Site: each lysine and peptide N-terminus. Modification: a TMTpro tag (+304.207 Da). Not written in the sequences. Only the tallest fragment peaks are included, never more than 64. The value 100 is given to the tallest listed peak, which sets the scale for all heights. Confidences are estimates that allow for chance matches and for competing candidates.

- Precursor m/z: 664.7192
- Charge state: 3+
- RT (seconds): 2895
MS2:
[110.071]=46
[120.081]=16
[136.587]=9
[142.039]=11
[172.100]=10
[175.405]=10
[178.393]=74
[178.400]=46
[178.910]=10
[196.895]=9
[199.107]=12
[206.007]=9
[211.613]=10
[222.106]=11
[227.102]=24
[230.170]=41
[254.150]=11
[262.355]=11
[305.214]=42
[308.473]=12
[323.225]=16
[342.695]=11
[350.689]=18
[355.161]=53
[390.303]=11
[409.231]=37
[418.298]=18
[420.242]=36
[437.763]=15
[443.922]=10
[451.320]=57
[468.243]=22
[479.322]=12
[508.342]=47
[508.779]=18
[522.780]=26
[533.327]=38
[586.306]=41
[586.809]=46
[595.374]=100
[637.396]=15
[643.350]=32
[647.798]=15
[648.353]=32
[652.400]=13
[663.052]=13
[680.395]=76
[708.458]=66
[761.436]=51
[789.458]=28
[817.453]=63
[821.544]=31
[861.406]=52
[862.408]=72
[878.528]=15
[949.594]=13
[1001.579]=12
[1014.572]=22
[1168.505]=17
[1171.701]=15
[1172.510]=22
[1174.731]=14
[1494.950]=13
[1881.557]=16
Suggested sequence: DLFHPEQLISGK - 0.99
Formula: C79[13C]14H148N18[15N]4O25
Calculated mass: 1991.1337 Da
Bond coverage: 10 of 11
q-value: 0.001
Source protein: Tubulin alpha-1 chain (TUB1, P09733)
Residues: 86-97
Organism: Saccharomyces cerevisiae
Precursor neutral mass: 1991.136 Da
Residues the ladder does not order: P5-E6
Fragment assignments:
immonium H: 110.071
immonium F: 120.081
tag ion: 305.214
internal PEQ: 355.161
b4(2+): 409.231
b1: 420.242
y1: 451.320
internal PEQL: 468.243
y2: 508.342
b2: 533.327
b7(2+): 586.306
b7(2+) iso1: 586.809
y3: 595.374
a3: 652.400
b3: 680.395
y4: 708.458
a4: 789.458
b4: 817.453
y5: 821.544
y6: 949.594

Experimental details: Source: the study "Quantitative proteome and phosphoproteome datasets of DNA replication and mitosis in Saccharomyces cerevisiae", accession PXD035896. Source species: Saccharomyces cerevisiae. The proteins underwent trypsin digestion. Fragmentation mode: HCD.